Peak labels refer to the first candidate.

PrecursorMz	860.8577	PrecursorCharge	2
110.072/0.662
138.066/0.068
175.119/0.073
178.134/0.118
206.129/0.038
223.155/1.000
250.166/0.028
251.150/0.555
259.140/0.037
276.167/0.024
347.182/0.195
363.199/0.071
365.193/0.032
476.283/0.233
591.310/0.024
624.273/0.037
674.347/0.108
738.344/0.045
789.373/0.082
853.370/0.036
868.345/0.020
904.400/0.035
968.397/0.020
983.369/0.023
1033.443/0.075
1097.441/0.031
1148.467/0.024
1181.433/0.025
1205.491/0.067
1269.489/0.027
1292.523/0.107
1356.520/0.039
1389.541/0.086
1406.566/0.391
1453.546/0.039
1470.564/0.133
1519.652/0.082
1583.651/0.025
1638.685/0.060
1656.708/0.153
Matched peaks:
223.155,a2+
110.072,imm H
251.150,b2+
1406.566,y13-CH4SO+
476.283,y4+
347.182,b3-H2O+
1470.564,y13+
674.347,y6-CH4SO+
1292.523,y12-CH4SO+
1519.652,y14-CH4SO+
789.373,y7-CH4SO+
1033.443,y9-CH4SO+
175.119,y1+
363.199,y3+
1205.491,y11-CH4SO+
738.344,y6+
1453.546,y13-NH3+
1356.520,y12+
624.273,b6+
259.140,y2-NH3+
853.370,y7+
904.400,y8-CH4SO+
365.193,b3+
1097.441,y9+
1269.489,y11+
1181.433,b11-CH4SO+
1583.651,y14+
591.310,y5+
276.167,y2+
1148.467,y10-CH4SO+
983.369,b9+
868.345,b8+
968.397,y8+
Best hit: HINSGDEDDM[+15.9949]DISTR
Confidence: high, 99%
Chemical formula: C66H105N21O31S
Calculated monoisotopic mass: 1719.7006 Da
Precursor mass error: +0.1 ppm
Intensity explained: 89%
Measured neutral mass: 1719.701 Da

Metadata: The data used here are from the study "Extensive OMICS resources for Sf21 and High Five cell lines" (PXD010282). The study's record names Spodoptera frugiperda and Trichoplusia ni. Conditions of this sample: strain: Sf21; material: cells; extract: tryptic peptides, high pH reversed-phase prefractionated; method: MaxQuant Andromeda peak list, HCD FTMS. The protein sample was treated with trypsin for digestion. Peaks come from MaxQuant's processed lists, in which most multiply charged fragments are given as 1+.